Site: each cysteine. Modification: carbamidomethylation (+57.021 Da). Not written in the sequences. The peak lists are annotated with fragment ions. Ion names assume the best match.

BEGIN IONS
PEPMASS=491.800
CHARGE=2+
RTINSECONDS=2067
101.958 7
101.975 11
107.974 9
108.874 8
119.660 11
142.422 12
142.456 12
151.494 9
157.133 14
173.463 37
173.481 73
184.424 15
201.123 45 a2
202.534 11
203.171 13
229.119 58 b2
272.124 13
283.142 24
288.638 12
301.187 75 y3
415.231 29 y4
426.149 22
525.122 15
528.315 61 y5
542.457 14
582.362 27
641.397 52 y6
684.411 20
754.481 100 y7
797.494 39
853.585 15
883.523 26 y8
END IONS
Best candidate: VEIILNPGK (0.99)
Mods: none; Matched intensity: 50%; Backbone bonds with an ion: 6 of 8; Source protein: RNA binding protein Mlo3 (mlo3, B6JYQ2); Location: 127-135; Taxon: Schizosaccharomyces japonicus; Precursor neutral mass: 981.585 Da; Stretches of unproven order: P7-K9

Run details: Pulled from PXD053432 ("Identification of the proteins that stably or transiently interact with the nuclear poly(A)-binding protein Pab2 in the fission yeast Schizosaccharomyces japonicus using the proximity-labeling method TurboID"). The sample material stems from Schizosaccharomyces japonicus. Conditions of this sample: material: vegetative cells; genotype: parental strain (untagged); treatment: no bait (parental control); extract: streptavidin enrichment of biotinylated proteins. Proteins were cut into peptides with trypsin. The peptide ions were fragmented by HCD; the mass spectrometer was Orbitrap Fusion.